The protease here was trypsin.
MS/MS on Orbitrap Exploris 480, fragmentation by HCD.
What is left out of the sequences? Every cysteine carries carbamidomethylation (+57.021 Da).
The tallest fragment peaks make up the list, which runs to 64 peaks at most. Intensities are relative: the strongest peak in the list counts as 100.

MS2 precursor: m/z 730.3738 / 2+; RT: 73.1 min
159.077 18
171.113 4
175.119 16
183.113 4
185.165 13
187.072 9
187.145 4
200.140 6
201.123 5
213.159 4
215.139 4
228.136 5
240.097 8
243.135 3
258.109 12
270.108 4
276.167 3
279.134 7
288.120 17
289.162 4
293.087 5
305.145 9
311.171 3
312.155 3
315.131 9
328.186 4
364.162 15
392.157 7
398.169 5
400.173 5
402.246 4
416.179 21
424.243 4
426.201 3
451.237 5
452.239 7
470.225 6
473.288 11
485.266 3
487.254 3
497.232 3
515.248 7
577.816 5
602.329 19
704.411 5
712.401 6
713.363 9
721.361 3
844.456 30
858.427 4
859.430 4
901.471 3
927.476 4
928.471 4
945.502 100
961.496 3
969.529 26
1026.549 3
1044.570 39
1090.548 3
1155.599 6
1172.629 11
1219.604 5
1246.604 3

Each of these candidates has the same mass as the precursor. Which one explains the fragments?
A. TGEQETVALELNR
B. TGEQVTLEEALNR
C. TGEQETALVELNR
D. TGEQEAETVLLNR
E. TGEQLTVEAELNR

Answer: B (TGEQVTLEEALNR).

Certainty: 99%
Marked peaks: {"945.502": "y8", "1044.570": "y9", "844.456": "y7", "416.179": "b4", "602.329": "y5", "159.077": "b2", "288.120": "b3", "175.119": "y1", "258.109": "internal EQ", "473.288": "y4", "1172.629": "y10", "713.363": "y6-H2O", "187.072": "internal GE", "315.131": "internal GEQ", "240.097": "internal EQ-H2O", "515.248": "b5", "200.140": "internal QV-CO", "1155.599": "y10-NH3", "398.169": "b4-H2O", "577.816": "y10-H2O 2+", "201.123": "internal VT", "228.136": "internal QV", "289.162": "y2", "187.145": "internal TL-CO", "183.113": "internal VT-H2O", "859.430": "b8 M+1", "928.471": "y8-NH3", "858.427": "b8", "215.139": "internal TL", "270.108": "b3-H2O", "402.246": "y3", "497.232": "b5-H2O", "487.254": "a5", "243.135": "internal LE"}